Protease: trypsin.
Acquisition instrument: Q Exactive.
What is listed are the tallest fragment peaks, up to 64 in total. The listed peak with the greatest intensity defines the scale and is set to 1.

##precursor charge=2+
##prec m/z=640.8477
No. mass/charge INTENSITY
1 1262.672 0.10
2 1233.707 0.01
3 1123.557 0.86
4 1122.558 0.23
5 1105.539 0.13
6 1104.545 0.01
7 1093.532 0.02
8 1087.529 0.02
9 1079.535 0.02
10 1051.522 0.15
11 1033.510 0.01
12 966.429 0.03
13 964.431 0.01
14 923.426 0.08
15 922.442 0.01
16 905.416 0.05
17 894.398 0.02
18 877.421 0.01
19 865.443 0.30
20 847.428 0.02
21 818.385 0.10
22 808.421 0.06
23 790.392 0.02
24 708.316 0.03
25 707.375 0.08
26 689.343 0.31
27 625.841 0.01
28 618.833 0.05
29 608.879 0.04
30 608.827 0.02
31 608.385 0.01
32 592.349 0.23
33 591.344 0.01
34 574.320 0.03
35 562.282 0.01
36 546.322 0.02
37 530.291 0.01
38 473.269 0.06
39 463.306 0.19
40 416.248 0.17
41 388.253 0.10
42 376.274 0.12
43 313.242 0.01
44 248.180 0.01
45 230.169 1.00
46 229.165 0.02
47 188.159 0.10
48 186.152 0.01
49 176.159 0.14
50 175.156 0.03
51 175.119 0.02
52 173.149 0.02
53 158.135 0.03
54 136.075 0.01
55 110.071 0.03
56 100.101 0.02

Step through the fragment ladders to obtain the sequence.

Neutral precursor mass: 1279.681 Da, from m/z 640.8477 at charge 2+.

Take water plus a proton (19.018) as the start and read the y series from the C-terminus:
y1 376.274: +357.256 = K(+229.16)
y2 463.306: +87.032 = S
y3 592.349: +129.043 = E
y4 707.375: +115.026 = D
y5 808.421: +101.046 = T
y6 865.443: +57.022 = G
What remains between the final y ion and the whole peptide (MH+)? 415.25 = W with the terminal +229.16

Reading the b ions from the N-terminus, with a proton (1.007) as the start:
b1 416.248: +415.241 = W with the terminal +229.16
b2 473.269: +57.021 = G
b3 574.320: +101.051 = T
b4 689.343: +115.023 = D
b5 818.385: +129.042 = E
b6 905.416: +87.031 = S
(MH+ - H2O) less the final b ion: 357.26 = K(+229.16)

Spectrum assigned to [TMT6plex]-WGTDESK[TMT6plex] (calc. 1279.681 Da).

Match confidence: 99%
Annotation: {"y1": 376.274, "y2": 463.306, "y3": 592.349, "y4": 707.375, "y5": 808.421, "y6": 865.443, "b1": 416.248, "b2": 473.269, "b3": 574.320, "b4": 689.343, "b5": 818.385, "b6": 905.416, "y6-H2O": 847.428, "a1": 388.253, "a3": 546.322, "a5": 790.392, "a6": 877.421, "tag ion": 230.169}